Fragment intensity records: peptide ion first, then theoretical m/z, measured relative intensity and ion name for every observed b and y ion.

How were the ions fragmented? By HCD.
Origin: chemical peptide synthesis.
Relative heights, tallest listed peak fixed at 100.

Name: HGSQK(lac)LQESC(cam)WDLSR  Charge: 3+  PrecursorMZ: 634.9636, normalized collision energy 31
175.119 / 100 y1
195.088 / 18 b2
262.151 / 47 y2
282.120 / 11 b3
305.651 / 51 b5^2
362.193 / 9 b6^2
375.235 / 40 y3
410.178 / 27 b4
426.222 / 18 b7^2
490.262 / 29 y4
490.743 / 18 b8^2
534.259 / 3 b9^2
610.294 / 90 b5
614.275 / 25 b10^2
676.341 / 42 y5
723.378 / 54 b6
851.437 / 34 b7
854.902 / 3 y13^2
864.886 / 35 b14^2
923.404 / 2 y7
980.480 / 10 b8
1067.512 / 1 b9
1227.542 / 7 b10
1528.649 / 1 b12

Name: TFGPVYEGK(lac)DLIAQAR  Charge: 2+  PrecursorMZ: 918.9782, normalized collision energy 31
175.119 / 100 y1
246.156 / 14 y2
249.123 / 24 b2
306.145 / 21 b3
374.215 / 39 y3
403.198 / 18 b4
445.252 / 93 y4
502.266 / 20 b5
522.296 / 4 y9^2
526.258 / 6 b9^2
558.336 / 19 y5
665.329 / 9 b6
671.420 / 18 y6
732.374 / 18 b13^2
766.409 / 16 y13^2
786.447 / 23 y7
851.393 / 6 b8
986.563 / 14 y8
1043.584 / 49 y9
1051.510 / 6 b9
1172.627 / 39 y10
1335.690 / 39 y11
1434.759 / 4 y12
1531.812 / 6 y13
1588.833 / 13 y14

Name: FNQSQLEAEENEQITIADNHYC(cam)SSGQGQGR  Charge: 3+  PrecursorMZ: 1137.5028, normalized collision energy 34
175.119 / 36 y1
232.140 / 39 y2
262.119 / 62 b2
390.177 / 33 b3
417.220 / 39 y4
477.209 / 30 b4
545.279 / 21 y5
602.300 / 29 y6
618.762 / 10 y11^2
675.784 / 21 y12^2
689.333 / 20 y7
718.352 / 13 b6
733.297 / 16 y13^2
768.816 / 33 y14^2
776.365 / 41 y8
875.882 / 38 y16^2
936.395 / 85 y9
996.453 / 14 y18^2
1099.458 / 100 y10
1182.517 / 19 y21^2
1236.517 / 37 y11
1247.038 / 37 y22^2
1282.557 / 39 y23^2
1347.078 / 21 y24^2
1350.560 / 68 y12
1403.620 / 17 y25^2
1465.587 / 57 y13
1536.624 / 91 y14
1649.708 / 31 y15
1750.756 / 66 y16
1863.840 / 14 y17

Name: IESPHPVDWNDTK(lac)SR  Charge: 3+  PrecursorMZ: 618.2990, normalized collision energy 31
175.119 / 89 y1
243.134 / 100 b2
262.151 / 30 y2
330.166 / 27 b3
331.169 / 19 b6^2
462.267 / 22 y3
547.249 / 8 y8^2
563.315 / 66 y4
588.278 / 2 b10^2
645.310 / 31 y10^2
661.330 / 22 b6
678.342 / 60 y5
696.315 / 24 b12^2
713.839 / 63 y11^2
760.399 / 7 b7
762.365 / 28 y12^2
792.385 / 38 y6
796.373 / 4 b13^2
805.882 / 12 y13^2
870.403 / 67 y14^2
875.426 / 32 b8
978.464 / 30 y7
1061.505 / 5 b9
1093.491 / 24 y8
1175.548 / 7 b10
1192.559 / 9 y9
1289.612 / 74 y10
1426.671 / 5 y11

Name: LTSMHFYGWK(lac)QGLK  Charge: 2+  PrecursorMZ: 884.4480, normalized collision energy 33
147.113 / 54 y1
215.139 / 17 b2
260.197 / 14 y2
302.171 / 13 b3
317.218 / 54 y3
445.277 / 43 y4
570.270 / 41 b5
645.393 / 54 y5
717.339 / 29 b6
777.382 / 10 y12^2
827.906 / 9 y13^2
831.472 / 13 y6
880.402 / 16 b7
888.494 / 61 y7
937.424 / 14 b8
1051.557 / 100 y8
1123.503 / 17 b9
1198.625 / 100 y9
1323.619 / 18 b10
1335.684 / 41 y10
1508.699 / 9 b12